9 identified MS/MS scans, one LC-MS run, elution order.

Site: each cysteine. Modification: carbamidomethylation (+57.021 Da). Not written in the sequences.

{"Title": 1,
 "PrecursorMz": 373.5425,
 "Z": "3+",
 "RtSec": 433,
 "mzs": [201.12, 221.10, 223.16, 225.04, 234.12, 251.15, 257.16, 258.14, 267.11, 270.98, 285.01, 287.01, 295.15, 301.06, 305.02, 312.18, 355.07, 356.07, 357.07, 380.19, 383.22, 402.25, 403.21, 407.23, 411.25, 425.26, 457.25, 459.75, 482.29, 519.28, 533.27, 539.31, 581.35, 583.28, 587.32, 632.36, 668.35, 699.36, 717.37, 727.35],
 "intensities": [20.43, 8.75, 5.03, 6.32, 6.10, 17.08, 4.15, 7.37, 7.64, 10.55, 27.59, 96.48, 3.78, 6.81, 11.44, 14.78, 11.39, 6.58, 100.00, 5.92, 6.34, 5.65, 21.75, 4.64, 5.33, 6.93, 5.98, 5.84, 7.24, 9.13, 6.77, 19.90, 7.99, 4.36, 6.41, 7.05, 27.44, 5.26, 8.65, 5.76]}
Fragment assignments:
201.12 b2
380.19 internal LHE
402.25 y3
403.21 y6++
459.75 y7++
539.31 y4
668.35 y5
699.36 b6-H2O
717.37 b6
Proposed peptide: SILHEHLNR
P(correct): 99%
Mass error: +5.7 ppm | Explained intensity: 22%

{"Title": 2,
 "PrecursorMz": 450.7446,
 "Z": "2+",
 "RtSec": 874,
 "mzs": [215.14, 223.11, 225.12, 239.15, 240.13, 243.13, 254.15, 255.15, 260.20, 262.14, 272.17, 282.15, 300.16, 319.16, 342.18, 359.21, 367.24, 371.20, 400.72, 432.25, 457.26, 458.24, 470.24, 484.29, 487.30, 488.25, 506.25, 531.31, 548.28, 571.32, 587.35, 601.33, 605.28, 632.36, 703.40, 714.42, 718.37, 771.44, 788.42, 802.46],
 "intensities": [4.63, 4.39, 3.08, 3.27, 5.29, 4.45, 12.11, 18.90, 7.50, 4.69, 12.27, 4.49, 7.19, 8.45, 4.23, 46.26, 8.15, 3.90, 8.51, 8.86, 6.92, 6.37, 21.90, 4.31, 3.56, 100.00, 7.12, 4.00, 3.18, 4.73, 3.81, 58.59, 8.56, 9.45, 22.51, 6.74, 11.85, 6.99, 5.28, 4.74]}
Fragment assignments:
215.14 internal IE-CO
225.12 internal IE-H2O
243.13 internal IE
255.15 y2-NH3
272.17 y2
282.15 b3-H2O
300.16 b3
342.18 y3-NH3
359.21 y3
470.24 y4-H2O
488.25 y4
601.33 y5
714.42 y6
771.44 y7
Proposed peptide: EGLIESPR
P(correct): 99%
Mass error: +3.8 ppm | Explained intensity: 62%

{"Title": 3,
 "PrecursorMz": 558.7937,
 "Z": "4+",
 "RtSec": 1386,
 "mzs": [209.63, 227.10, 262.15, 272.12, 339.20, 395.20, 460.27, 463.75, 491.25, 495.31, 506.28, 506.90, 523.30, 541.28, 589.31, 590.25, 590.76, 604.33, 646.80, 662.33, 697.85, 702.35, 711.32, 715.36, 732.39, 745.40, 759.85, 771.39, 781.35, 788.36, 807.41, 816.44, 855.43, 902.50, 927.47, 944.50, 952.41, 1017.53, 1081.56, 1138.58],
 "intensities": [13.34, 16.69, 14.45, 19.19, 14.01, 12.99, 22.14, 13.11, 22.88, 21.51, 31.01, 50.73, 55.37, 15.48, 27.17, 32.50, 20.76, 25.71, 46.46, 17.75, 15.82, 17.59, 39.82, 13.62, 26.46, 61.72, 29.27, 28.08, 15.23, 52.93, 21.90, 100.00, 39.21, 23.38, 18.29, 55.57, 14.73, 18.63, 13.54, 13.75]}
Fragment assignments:
262.15 b5++
395.20 internal ASVH
460.27 y3
463.75 y8-H2O++
495.31 a5
506.28 b5-NH3
523.30 b5
541.28 y9++
589.31 y4
662.33 y12++
697.85 y13++
745.40 y6
771.39 y14++
816.44 y7
855.43 y16++
927.47 y8-NH3
944.50 y8
1081.56 y9
1138.58 y10
Proposed peptide: KASVHPAFANAGHQAGVEVWR
P(correct): 99%
Mass error: +4.9 ppm | Explained intensity: 52%

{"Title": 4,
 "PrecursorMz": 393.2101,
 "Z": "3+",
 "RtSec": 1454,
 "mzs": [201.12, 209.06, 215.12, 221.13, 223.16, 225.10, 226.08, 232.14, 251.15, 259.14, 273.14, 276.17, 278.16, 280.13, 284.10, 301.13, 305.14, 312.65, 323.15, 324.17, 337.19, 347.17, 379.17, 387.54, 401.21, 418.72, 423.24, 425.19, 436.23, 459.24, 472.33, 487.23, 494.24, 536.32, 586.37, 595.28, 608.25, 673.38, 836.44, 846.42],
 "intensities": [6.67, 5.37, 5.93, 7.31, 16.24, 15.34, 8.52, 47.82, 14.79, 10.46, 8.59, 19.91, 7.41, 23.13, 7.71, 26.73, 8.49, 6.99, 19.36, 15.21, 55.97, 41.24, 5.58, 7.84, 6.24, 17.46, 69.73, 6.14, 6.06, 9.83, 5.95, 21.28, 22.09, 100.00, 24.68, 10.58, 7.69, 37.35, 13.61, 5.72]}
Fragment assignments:
215.12 a2
223.16 internal HL-CO
225.10 b2-H2O
226.08 b2-NH3
251.15 internal HL
259.14 y2-NH3
273.14 internal YH-CO
276.17 y2
301.13 internal YH
312.65 b5-H2O++
324.17 b3-H2O
337.19 y5++
418.72 y6++
423.24 y3
487.23 b4-H2O
536.32 y4
673.38 y5
836.44 y6
Proposed peptide: QNVYHLFTR
P(correct): 99%
Mass error: +3.8 ppm | Explained intensity: 61%

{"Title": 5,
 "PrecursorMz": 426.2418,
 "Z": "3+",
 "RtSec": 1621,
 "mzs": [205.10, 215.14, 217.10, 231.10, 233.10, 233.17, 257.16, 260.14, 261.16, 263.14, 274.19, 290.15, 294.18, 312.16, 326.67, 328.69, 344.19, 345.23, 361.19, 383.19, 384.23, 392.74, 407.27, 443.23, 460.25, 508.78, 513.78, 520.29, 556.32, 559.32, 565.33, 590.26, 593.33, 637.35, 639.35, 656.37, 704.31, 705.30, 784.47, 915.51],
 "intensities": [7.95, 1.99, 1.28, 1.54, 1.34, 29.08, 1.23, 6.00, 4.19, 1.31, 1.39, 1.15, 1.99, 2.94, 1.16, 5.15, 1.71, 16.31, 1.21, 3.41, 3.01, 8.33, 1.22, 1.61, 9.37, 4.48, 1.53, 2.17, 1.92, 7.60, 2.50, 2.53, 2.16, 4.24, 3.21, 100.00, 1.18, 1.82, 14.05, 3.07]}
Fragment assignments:
205.10 internal TM-CO
215.14 internal LT
233.10 internal TM
233.17 a2
257.16 y2-NH3
260.14 internal MK
261.16 b2
274.19 y2
312.16 internal PVD
328.69 y6++
345.23 y3
361.19 internal TMK
383.19 internal PVDA
384.23 y7-NH3++
392.74 y7++
443.23 y4-NH3
460.25 y4
508.78 y9++
556.32 y10-H2O++
559.32 y5
565.33 y10++
639.35 y6-NH3
656.37 y6
784.47 y7
915.51 y8
Proposed peptide: FLTMKPVDAVR
P(correct): 99%
Mass error: +2.1 ppm | Explained intensity: 90%

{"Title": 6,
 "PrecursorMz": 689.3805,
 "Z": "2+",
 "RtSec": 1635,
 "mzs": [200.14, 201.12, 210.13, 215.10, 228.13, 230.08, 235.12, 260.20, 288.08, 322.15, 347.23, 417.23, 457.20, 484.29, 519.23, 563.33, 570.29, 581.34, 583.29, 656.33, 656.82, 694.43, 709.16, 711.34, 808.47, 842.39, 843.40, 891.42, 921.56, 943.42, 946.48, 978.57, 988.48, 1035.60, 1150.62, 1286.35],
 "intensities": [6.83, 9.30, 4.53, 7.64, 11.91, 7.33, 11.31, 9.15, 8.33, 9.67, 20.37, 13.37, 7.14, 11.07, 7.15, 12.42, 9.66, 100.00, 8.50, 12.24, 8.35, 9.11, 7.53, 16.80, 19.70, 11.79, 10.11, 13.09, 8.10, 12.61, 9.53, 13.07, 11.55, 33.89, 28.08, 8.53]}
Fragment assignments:
200.14 a3
201.12 internal SI
210.13 b3-H2O
215.10 internal VD
228.13 b3
230.08 internal DGG
235.12 internal PH
260.20 y2
322.15 internal PHS
347.23 y3
457.20 b6
484.29 y4
563.33 y5-H2O
570.29 b7
581.34 y5
694.43 y6
808.47 y7
921.56 y8
978.57 y9
1035.60 y10
1150.62 y11
Proposed peptide: GAVDGGLNIPHSIK
P(correct): 99%
Mass error: +3.8 ppm | Explained intensity: 69%

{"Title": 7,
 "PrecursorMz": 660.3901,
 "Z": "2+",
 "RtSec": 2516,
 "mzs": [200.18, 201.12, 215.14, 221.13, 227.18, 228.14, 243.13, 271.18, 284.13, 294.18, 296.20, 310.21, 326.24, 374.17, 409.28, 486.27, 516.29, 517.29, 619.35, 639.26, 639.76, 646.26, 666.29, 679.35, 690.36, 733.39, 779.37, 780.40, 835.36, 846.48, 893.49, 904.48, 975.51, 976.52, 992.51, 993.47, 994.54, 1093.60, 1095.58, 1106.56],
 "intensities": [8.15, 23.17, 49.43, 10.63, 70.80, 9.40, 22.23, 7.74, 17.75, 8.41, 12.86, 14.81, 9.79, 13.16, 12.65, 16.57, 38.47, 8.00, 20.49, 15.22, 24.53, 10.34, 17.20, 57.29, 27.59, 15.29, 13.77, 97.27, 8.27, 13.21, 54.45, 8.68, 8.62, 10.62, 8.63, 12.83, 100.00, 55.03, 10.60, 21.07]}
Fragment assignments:
201.12 internal VT
215.14 internal TL
227.18 b2
228.14 internal GAV
326.24 b3
409.28 b4-H2O
516.29 y5
679.35 y6
780.40 y7
893.49 y8
976.52 y9-H2O
994.54 y9
1093.60 y10
Proposed peptide: LLVTLTYGAVNR
P(correct): 99%
Mass error: +3.6 ppm | Explained intensity: 61%

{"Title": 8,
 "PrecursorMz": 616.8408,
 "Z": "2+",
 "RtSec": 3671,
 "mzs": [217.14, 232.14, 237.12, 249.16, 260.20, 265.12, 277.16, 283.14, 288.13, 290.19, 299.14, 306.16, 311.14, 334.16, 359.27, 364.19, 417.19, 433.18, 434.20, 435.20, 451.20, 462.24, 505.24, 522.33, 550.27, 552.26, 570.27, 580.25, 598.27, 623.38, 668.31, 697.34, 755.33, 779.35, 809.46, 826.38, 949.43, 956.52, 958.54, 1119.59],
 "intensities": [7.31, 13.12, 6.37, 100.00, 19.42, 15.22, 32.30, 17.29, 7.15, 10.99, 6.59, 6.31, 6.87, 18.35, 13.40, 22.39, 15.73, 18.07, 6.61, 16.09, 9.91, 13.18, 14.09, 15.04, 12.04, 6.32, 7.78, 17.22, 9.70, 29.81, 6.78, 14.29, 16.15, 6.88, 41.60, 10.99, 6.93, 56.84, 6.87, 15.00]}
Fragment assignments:
237.12 internal TY-CO
249.16 a2
260.20 y2
265.12 internal TY
277.16 b2
283.14 internal YF-CO
288.13 internal WT
306.16 internal FW-CO
311.14 internal YF
334.16 internal FW
359.27 y3
364.19 internal TYV
417.19 internal FWT-H2O
433.18 internal WTY-H2O
435.20 internal FWT
451.20 internal WTY
522.33 y4
550.27 internal WTYV
598.27 internal YFWT
623.38 y5
809.46 y6
956.52 y7
1119.59 y8
Proposed peptide: IYFWTYVIK
P(correct): 99%
Mass error: +2.4 ppm | Explained intensity: 75%

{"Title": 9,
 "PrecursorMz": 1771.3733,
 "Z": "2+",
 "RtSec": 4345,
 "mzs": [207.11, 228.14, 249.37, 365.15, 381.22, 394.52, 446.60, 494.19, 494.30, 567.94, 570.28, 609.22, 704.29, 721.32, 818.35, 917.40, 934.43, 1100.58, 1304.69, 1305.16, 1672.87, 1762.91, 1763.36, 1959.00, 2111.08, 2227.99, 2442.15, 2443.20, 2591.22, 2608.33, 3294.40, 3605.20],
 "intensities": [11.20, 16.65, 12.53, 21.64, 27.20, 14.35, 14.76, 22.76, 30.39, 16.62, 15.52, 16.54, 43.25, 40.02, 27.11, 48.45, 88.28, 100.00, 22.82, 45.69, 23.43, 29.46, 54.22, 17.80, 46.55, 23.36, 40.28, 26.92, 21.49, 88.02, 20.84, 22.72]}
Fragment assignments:
228.14 internal NL
365.15 b3
381.22 y3
494.19 b4
494.30 y4
704.29 b6-NH3
721.32 b6
917.40 b8-NH3
934.43 b8
1100.58 y9
1672.87 y14
2111.08 y17
2442.15 b21
2608.33 y22
Proposed peptide: NSYENLNVPTALDFYQTSLRDPAFYQLYAK
P(correct): 90%
Mass error: +3.4 ppm | Explained intensity: 61%

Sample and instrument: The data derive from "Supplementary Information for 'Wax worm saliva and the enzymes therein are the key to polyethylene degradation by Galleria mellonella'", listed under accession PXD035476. organism=Galleria mellonella. The sample: material: saliva; time: larva; medium: beeswax. Protein cleavage by trypsin. The spectra were recorded on Q Exactive HF.